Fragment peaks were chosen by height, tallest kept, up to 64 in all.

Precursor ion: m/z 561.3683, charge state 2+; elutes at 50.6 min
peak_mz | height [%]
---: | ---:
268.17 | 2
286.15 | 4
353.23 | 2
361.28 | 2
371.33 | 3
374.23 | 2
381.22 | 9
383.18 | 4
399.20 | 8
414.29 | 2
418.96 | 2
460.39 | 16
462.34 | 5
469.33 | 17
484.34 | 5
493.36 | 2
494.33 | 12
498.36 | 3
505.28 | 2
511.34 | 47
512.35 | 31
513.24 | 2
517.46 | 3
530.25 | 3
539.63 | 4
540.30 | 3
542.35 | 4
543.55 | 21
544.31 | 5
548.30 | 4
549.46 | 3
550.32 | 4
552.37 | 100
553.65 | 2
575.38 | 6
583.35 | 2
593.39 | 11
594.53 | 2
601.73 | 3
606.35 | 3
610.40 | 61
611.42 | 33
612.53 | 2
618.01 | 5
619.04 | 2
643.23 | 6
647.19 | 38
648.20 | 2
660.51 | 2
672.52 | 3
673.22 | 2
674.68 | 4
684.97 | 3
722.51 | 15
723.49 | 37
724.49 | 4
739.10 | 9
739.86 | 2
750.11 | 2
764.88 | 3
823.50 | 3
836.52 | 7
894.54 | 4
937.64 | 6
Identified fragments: y4+ at 414.29 | y5+ at 511.34 | y6+ at 610.40 | y7+ at 723.49 | y8+ at 836.52 | y9+ at 937.64 | y9++ at 469.33 | b3+ at 286.15 | b4+ at 399.20 | y5-H2O+ at 493.36 | y9-H2O++ at 460.39 | b3-H2O+ at 268.17 | b4-H2O+ at 381.22 | a4+ at 371.33 | a5+ at 484.34 | b5-H2O+ or y5-NH3+ at 494.33 | b6-H2O+ or y6-NH3+ at 593.39 | precursor-H2O++ at 552.37 | y7+ isotope at 724.49
What it could be:
1. LATLIVPPGIK (prob. 0.99)
Elemental formula: C54H96N12O13
Mass error: +0.1 ppm
Cleavages seen: 6 of 10
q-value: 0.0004
Neutral mass: 1120.722 Da
Residues whose order the peaks leave open: L1-A2, P8-K11

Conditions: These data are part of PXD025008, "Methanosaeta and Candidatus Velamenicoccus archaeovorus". The sample: run type: fraction series; organism: Methanosaeta and Candidatus Velamenicoccus archaeovorus (enrichment culture); material: cells; medium: methanogenic medium with limonene as carbon source; extract: 10 000 S pellet (10kS cells); fraction: gel slice 01. Proteins were subjected to digestion with trypsin. Instrument: LTQ Orbitrap Velos, CID. Fragment tolerance: 0.5 m/z.